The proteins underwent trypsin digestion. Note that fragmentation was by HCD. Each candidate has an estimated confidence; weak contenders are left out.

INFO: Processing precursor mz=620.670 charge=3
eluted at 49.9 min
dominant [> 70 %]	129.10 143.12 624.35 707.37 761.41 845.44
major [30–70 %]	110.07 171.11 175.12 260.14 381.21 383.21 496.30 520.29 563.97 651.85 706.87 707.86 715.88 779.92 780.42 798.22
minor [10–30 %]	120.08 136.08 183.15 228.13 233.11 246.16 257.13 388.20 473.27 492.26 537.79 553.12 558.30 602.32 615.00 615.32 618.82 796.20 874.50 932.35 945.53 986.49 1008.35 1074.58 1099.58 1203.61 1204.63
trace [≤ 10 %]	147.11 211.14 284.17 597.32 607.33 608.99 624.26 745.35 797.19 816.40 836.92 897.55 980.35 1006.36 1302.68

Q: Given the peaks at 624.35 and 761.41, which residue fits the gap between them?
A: The gap comes to 137.06. The residue that fits is histidine (H), residue mass 137.06.

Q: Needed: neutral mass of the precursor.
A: 1858.988 Da, i.e. (m/z − 1.00728) × 3.

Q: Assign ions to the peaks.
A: 175.12 -> y1 +R, 246.16 -> y2 +A, 383.21 -> y3 +H, 496.30 -> y4 +L, 624.35 -> y5 +Q, 761.41 -> y6 +H, 381.21 -> y6^2, 874.50 -> y7 +L, 945.53 -> y8 +A, 473.27 -> y8^2, 1074.58 -> y9 +E, 537.79 -> y9^2, 1203.61 -> y10 +E, 602.32 -> y10^2, 1302.68 -> y11 +V, 651.85 -> y11^2, 715.88 -> y12^2 +Q, 779.92 -> y13^2 +K, 520.29 -> y13^3, 845.44 -> y14^2 +M, 563.97 -> y14^3, 171.11 -> b2 +AV, 986.49 -> b9, 1099.58 -> b10 +L, 618.82 -> b11^2 +H, 607.33 -> y5-NH3, 706.87 -> y12-H2O^2, 707.37 -> y12-NH3^2, 836.92 -> y14-NH3^2, 143.12 -> a2, 615.00 -> p-NH3^3, 228.13 -> internal QV, 260.14 -> internal MK, 388.20 -> internal MKQ, 110.07 -> imm. H, 780.42 -> y13^2 M+1

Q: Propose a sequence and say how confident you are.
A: AVMKQVEEALHQLHAR
Est. probability: 90%
Other possibilities: none